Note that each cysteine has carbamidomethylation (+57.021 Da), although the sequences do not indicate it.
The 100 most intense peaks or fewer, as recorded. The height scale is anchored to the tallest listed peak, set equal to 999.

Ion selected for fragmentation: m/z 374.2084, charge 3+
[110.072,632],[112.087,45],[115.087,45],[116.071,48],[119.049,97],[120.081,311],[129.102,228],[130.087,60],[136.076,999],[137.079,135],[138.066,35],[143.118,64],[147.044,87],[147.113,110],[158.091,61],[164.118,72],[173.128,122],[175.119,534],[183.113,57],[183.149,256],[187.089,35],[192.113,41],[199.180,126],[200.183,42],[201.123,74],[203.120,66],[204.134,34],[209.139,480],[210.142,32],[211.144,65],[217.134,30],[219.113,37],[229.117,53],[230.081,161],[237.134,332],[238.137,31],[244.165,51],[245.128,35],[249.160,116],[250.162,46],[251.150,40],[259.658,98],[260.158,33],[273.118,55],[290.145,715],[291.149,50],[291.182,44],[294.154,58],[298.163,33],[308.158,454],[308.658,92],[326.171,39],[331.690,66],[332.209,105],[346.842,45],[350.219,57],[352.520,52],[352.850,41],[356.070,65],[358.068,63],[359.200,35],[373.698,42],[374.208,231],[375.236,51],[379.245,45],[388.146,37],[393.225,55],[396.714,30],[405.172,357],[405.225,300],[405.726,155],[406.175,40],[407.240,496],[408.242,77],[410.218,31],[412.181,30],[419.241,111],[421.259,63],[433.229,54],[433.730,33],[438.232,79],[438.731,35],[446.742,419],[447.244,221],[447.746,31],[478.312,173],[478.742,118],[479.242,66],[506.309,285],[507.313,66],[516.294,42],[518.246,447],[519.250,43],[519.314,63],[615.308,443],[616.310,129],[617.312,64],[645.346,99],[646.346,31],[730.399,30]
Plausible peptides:
- HVLGVPLDDR | 99%
Modified residues: none | Calculated monoisotopic mass: 1119.6037 Da | Cleavages seen: 7 of 9 | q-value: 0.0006 | Protein: Solute carrier family 2, facilitated glucose transporter member 2 (Slc2a2, P14246) | Position in protein: 44-53 | Species: Mus musculus | Measured neutral mass: 1119.603 Da | Stretches of unproven order: H1-V2, P6-L7
Marked peaks: [(110.072, "Imm-H"), (112.087, "Imm-R-NH3"), (158.091, "y1-NH3+"), (175.119, "y1+"), (183.149, "int. PL-CO"), (201.123, "int. LD-CO"), (209.139, "a2+"), (210.142, "a2+ isotope"), (211.144, "int. PL"), (229.117, "int. LD"), (237.134, "b2+"), (238.137, "b2+ isotope"), (273.118, "y2-NH3+"), (290.145, "y2+"), (291.149, "y2+ isotope"), (308.158, "y5++"), (308.658, "y5++ isotope"), (326.171, "int. PLD"), (332.209, "b3-H2O+"), (350.219, "b3+"), (374.208, "precursor+++"), (379.245, "a4+"), (388.146, "y3-NH3+"), (405.172, "y3+"), (406.175, "y3+ isotope"), (407.240, "b4+"), (408.242, "b4+ isotope"), (478.312, "a5+"), (506.309, "b5+"), (507.313, "b5+ isotope"), (615.308, "y5+"), (616.310, "y5+ isotope"), (617.312, "y5+ 2nd isotope")]

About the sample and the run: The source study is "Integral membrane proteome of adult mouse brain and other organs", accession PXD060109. The sample was sourced from Mus musculus. Conditions of this sample: genotype: wild type; material: kidney; extract: integral membrane fraction (carbonate-extracted); time: adult. Digestion: trypsin.